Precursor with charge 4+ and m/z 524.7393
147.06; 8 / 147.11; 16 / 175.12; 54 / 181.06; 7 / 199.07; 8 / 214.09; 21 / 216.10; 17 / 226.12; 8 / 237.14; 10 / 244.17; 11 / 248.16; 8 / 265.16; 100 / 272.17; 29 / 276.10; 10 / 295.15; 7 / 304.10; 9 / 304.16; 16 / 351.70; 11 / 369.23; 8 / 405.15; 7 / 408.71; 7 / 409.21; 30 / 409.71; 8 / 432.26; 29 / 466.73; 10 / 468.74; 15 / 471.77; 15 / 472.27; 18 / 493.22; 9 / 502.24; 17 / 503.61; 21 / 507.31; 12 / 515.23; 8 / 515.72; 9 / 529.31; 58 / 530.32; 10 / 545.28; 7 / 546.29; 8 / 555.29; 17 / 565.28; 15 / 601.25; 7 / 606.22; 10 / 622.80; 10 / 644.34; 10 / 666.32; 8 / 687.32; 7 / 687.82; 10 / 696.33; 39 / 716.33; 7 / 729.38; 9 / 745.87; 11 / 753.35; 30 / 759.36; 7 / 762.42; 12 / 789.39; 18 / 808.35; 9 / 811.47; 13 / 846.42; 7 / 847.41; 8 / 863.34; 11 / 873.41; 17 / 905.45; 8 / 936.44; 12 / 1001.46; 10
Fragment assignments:
* 265.16 = y4^2
* 529.31 = y4
* 175.12 = y1
* 696.33 = y11^2
* 432.26 = y3
* 789.39 = y13^2
* 216.10 = int TN
* 873.41 = y7
* 304.16 = y2
* 565.28 = y9^2
* 745.87 = y12^2
* 622.80 = y10^2
* 644.34 = y5
* 687.82 = y11-17^2
* 276.10 = a2
* 1001.46 = y8
* 606.22 = b5
* 304.10 = b2
* 759.36 = y6
* 846.42 = y14^2
* 687.32 = y11-18^2
* 405.15 = b3
Matches:
#1 C(cam)E(me)TNSVFDKQNDDPKER [fairly confident, 90%]
Share of listed intensity explained: 48%
From protein: Cilia- and flagella-associated protein 97 (CFAP97, Q9P2B7)
Observed mass: 2094.928 Da
Residues whose order the peaks leave open: C1-E2

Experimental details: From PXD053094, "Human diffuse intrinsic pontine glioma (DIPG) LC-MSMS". Sample source (organism): Homo sapiens. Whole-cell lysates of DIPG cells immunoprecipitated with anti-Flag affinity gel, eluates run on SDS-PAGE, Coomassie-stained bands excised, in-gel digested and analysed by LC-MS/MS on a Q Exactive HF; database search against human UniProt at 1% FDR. Sample details: material: anti-Flag immunoprecipitate from whole-cell lysate; extract: Flag affinity pull-down, SDS-PAGE gel bands. Proteins were subjected to digestion with trypsin. The instrument in this experiment was Q Exactive HF; ions were fragmented by HCD.